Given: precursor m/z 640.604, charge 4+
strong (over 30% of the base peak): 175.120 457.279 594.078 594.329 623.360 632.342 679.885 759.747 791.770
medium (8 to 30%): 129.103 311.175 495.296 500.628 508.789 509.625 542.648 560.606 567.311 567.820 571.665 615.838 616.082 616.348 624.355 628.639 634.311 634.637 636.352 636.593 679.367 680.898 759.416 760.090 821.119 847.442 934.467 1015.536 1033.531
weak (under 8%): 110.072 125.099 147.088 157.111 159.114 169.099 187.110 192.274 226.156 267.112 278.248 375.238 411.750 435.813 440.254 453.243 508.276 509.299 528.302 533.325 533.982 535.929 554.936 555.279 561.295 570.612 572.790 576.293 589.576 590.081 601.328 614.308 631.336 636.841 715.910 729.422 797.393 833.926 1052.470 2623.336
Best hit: RVSPPQRPGASPKPAVSSQAADSLR
Match confidence: 90%
PTMs: none; Calculated monoisotopic mass: 2558.3677 Da; Matched intensity: 23%; Cleavages seen: 11 of 24; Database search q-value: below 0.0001; Taxon: Acididesulfobacillus acetoxydans; Order taken from the database: R1-P4, P5-S11, P14-A15, S18-Q19, A21-D22, S23-L24
Assignments: 157.11 = y1-H2O, 175.12 = y1, 375.24 = y3, 440.25 = b4, 509.63 = b15+++, 542.65 = b16+++, 561.30 = y5, 567.31 = b11++, 571.67 = b17+++, 615.84 = b12++, 632.34 = y6, 636.35 = prec-NH3++++, 679.89 = b13++, 847.44 = y8, 934.47 = y9, 1015.54 = y10-H2O, 1033.53 = y10

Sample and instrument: In terms of species, the sample is from Acididesulfobacillus acetoxydans. The sample: strain: DSM 29876; material: cells; medium: anoxic basal medium with glycerol and yeast extract; time: mid-exponential phase; treatment: sulfate as electron acceptor (20 mM sulfate). Peptides were generated by digestion with trypsin. Fragmentation was carried out by HCD, with Orbitrap Exploris 480 as the instrument.